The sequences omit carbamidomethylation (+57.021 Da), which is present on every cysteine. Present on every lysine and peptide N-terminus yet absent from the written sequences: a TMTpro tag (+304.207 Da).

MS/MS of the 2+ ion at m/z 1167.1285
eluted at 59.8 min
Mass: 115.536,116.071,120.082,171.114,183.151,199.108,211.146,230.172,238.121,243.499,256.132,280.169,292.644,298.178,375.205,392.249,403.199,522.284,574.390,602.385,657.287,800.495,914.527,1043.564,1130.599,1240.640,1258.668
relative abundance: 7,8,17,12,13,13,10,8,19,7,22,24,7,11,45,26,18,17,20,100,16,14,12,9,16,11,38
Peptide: SPLPTNESQPLSLFPTGFP
ID confidence: 0.90
Not ruled out: none found
Precursor mass error: +6.4 ppm
Protein: BCAS3 microtubule associated cell migration factor (Bcas3, Q8CCN5)
Organism: Mus musculus
Neutral mass: 2332.242 Da
Residues the ladder does not order: P2-L3, P4-T5, P10-F18
Peak labels: y1+ at 116.071; imm F at 120.082; int PT-CO at 171.114; int PL-CO at 183.151; int PT at 199.108; int PL at 211.146; int PTG-H2O at 238.121; int PTG at 256.132; int PLS-H2O at 280.169; int PLS at 298.178; b1+ at 392.249; y4-H2O+ at 403.199; a3+ at 574.390; b3+ at 602.385; int PTNESQ at 657.287; b5+ at 800.495; b6+ at 914.527; b7+ at 1043.564; b8+ at 1130.599; b9-H2O+ at 1240.640; b9+ at 1258.668

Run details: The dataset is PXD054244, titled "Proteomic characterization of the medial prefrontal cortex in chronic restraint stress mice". Organism: Mus musculus. Sample conditions: material: medial prefrontal cortex. Enzyme: trypsin. The spectra were recorded on Orbitrap Fusion Lumos.